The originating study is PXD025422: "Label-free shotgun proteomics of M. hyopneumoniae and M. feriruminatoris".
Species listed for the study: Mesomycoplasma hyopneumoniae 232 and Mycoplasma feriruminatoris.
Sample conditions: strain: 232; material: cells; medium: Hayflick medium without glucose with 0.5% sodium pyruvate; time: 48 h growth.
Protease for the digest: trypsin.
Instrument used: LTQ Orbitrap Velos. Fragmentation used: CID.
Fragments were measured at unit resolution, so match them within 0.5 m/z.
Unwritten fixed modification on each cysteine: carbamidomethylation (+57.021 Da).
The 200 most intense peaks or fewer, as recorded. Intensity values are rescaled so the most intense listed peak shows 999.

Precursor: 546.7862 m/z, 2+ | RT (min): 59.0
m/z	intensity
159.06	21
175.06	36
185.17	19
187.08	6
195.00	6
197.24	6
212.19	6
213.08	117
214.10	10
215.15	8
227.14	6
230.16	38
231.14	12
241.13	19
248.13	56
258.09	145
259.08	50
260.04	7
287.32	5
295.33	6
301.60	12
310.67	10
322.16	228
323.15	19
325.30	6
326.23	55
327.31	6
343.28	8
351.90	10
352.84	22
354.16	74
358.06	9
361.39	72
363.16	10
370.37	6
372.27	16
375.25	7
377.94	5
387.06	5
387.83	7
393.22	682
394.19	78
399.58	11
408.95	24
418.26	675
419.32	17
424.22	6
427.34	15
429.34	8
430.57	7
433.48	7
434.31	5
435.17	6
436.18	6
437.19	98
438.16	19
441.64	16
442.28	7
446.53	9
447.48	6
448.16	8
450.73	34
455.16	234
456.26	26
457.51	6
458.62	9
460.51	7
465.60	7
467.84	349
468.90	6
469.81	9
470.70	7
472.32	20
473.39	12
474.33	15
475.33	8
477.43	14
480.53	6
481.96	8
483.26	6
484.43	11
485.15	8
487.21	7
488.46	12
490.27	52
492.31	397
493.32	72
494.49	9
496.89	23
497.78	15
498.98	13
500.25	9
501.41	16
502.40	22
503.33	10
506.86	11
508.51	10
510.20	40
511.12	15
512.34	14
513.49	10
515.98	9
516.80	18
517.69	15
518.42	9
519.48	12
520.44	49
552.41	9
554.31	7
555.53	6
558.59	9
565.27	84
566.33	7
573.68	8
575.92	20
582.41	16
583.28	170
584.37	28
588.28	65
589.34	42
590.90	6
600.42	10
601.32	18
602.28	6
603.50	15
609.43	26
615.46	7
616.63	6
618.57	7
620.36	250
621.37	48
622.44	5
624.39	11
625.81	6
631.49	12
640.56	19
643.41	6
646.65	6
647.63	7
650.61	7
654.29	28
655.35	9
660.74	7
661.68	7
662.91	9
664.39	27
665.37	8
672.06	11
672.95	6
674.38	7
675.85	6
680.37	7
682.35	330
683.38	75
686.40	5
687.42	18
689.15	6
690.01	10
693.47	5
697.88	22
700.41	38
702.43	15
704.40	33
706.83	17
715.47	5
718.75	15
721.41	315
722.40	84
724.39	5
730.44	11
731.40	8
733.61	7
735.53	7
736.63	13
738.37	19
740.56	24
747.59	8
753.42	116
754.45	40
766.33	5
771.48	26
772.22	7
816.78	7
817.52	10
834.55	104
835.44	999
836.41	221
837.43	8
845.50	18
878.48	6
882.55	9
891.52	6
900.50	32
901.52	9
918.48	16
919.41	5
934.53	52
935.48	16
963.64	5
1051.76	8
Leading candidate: EEITQVAFR
Reliability: very strong, 99%
PTMs: none; Elemental formula: C48H77N13O16; Calculated monoisotopic mass: 1091.5611 Da; Precursor error: -3.0 ppm; Organism: Mesomycoplasma hyopneumoniae; Observed mass: 1091.558 Da; Residues the ladder does not order: none
Annotation:
| m/z | ion |
|---|---|
| 175.06 | y(1) |
| 322.16 | y(2) |
| 393.22 | y(3) |
| 492.31 | y(4) |
| 620.36 | y(5) |
| 721.41 | y(6) |
| 361.39 | y(6)^2 |
| 834.55 | y(7) |
| 259.08 | b(2) |
| 700.41 | b(6) |
| 771.48 | b(7) |
| 704.40 | y(6)-NH3 |
| 354.16 | b(3)-H2O |
| 455.16 | b(4)-H2O |
| 583.28 | b(5)-H2O |
| 682.35 | b(6)-H2O |
| 753.42 | b(7)-H2O |
| 900.50 | b(8)-H2O |
| 394.19 | y(3)+i |
| 456.26 | b(4)-H2O+i |
| 493.32 | y(4)+i |
| 621.37 | y(5)+i |
| 722.40 | y(6)+i |
| 901.52 | b(8)-H2O+i |